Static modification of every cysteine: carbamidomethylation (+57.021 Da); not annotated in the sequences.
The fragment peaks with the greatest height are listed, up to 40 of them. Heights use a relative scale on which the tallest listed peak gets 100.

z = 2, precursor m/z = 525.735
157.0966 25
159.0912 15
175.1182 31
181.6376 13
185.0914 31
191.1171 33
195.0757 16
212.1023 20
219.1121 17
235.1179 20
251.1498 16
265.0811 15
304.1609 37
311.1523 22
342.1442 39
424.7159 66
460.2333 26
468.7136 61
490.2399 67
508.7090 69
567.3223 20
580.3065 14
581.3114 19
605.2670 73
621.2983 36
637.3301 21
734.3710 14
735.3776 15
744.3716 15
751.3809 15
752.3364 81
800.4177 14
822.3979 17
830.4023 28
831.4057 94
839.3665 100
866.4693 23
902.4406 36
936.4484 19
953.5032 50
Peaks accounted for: 175.1182 [y1]; 304.1609 [y2]; 490.2399 [y3]; 605.2670 [y4]; 752.3364 [y5]; 839.3665 [y6]; 468.7136 [y7^2]; 212.1023 [b2]; 195.0757 [b2-17]; 159.0912 [imm. W]
What it could be:
1. NPSFDWER [firm]
Modified residues: none
Bond coverage: 7 of 7
From protein: Vacuolar protein sorting-associated protein 16 (VPS16, Q03308)
Neutral mass: 1049.455 Da

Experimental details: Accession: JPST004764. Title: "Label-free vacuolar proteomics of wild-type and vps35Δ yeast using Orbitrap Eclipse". Source species: Saccharomyces cerevisiae. Experimental condition: strain: BY4741; material: isolated vacuoles; genotype: vps35 deletion; time: stationary phase. Peptides were produced with trypsin as the protease. Which instrument and fragmentation? Orbitrap Eclipse and HCD.